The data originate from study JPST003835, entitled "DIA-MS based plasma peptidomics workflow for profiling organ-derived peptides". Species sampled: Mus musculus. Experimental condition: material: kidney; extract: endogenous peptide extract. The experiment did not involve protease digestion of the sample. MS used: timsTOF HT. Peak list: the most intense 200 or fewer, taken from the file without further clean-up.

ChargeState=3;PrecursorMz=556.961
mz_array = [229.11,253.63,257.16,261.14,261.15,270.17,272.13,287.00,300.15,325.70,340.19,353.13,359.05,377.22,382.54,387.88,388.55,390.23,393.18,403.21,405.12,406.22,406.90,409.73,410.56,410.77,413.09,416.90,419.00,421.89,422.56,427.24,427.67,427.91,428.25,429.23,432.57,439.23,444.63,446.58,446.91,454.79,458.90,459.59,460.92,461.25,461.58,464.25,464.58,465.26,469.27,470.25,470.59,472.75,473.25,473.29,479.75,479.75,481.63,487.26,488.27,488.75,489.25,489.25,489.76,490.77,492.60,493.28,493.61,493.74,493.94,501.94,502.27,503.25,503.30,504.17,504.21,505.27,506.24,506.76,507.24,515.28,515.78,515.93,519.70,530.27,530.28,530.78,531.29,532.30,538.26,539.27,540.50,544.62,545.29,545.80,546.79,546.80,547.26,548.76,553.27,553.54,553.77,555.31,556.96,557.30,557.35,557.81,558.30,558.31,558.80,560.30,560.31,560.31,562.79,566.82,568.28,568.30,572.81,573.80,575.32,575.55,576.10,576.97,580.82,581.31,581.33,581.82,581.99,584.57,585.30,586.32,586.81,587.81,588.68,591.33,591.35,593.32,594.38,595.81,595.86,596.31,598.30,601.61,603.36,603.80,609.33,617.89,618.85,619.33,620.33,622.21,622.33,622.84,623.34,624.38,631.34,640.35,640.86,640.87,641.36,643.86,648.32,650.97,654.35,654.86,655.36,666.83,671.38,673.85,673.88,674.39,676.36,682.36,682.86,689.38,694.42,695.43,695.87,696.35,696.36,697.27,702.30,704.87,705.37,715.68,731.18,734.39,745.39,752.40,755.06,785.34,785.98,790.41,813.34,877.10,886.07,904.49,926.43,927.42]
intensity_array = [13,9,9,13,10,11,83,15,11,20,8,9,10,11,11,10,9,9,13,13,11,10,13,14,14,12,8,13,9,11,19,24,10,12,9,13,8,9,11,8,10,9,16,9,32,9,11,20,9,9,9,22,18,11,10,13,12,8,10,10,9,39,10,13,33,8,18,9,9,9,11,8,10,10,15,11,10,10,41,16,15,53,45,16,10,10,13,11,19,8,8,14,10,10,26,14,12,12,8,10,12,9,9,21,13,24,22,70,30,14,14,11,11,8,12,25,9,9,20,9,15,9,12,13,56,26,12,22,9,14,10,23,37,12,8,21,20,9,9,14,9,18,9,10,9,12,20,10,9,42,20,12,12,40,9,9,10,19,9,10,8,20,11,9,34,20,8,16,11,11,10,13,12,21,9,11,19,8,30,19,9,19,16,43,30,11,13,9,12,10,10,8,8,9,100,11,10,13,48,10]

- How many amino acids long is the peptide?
  14 amino acid residues.

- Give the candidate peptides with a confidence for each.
  1) RDPHLNKDLAFTLE - 99%

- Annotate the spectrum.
  y2: 261.14
b2: 272.13
b4: 506.24
b4(2+): 253.63
b5: 619.33
b8(2+): 488.75
b9(2+): 545.29
b10(2+): 580.82
b11(2+): 654.35
b12(2+): 704.87
y7-18: 790.41
y10-17(2+): 573.80
b8-18(2+): 479.75
b12-18(2+): 695.87
b12-17(2+): 696.35
b13-18(2+): 752.40
prec(3+): 556.96
KDLA internal: 428.25
PHLNKD internal: 705.37
b8(2+)+i: 489.25
b4+i: 507.24
b9(2+)+i: 545.80
b5+i: 620.33
b11(2+)+i: 654.86
b11(2+)+2i: 655.36
b12-18(2+)+i: 696.36

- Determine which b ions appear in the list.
  b2, b4, b5, b8, b9, b10, b11 and b12.

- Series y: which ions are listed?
  y2.

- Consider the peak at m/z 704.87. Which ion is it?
  m/z 704.87 = b12(2+); the first 12 residues (RDPHLNKDLAFT), charge 2+.

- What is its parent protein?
  NADP-dependent malic enzyme (Me1, P06801), residues 20 to 33.